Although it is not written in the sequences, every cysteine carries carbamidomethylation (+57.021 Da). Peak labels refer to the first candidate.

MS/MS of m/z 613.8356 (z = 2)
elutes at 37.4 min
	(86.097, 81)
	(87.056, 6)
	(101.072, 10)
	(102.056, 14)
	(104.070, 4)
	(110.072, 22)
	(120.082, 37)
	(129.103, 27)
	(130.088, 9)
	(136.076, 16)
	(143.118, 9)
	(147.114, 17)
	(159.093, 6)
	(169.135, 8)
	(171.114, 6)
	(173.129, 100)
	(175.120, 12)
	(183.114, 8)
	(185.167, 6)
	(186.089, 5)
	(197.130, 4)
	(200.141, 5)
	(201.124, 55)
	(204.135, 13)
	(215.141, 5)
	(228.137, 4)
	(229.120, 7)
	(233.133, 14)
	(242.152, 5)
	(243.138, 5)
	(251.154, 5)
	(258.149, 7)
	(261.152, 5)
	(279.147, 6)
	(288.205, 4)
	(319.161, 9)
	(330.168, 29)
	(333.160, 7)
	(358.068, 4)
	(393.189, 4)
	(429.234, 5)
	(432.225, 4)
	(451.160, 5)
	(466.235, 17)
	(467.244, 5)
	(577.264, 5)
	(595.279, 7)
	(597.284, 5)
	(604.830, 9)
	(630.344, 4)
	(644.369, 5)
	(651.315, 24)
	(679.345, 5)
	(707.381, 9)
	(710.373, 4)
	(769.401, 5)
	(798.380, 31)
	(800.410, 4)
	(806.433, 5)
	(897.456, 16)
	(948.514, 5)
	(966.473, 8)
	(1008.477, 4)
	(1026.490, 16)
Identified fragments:
y(1) +K 147.114
y(8) 948.514
b(2) +(fo)-IH 279.147
b(3) +N 393.189
b(5) +FG 597.284
b(6) +L 710.373
y(1)-18 129.103
y(1)-17 130.088
y(2)-18 258.149
b(7)-17 806.433
b(8)-18^2 467.244
a(2) 251.154
parent-18^2 604.830
int(NFGL) 432.225
L/I immonium 86.097
N immonium 87.056
Q immonium 101.072
E immonium 102.056
H immonium 110.072
F immonium 120.082
Putative IDs:
- (fo)-IHNFGLIQEK (low)
Precursor neutral mass: 1225.657 Da

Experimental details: Taxonomy: Homo sapiens. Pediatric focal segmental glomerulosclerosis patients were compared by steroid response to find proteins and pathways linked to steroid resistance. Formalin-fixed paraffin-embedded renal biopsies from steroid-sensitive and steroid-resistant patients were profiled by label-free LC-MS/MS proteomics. Recorded for this sample: material: kidney biopsy, formalin-fixed paraffin-embedded; clinical group: focal segmental glomerulosclerosis (children). The enzyme used for digestion was trypsin. Spectra from Q Exactive HF, fragmentation method HCD.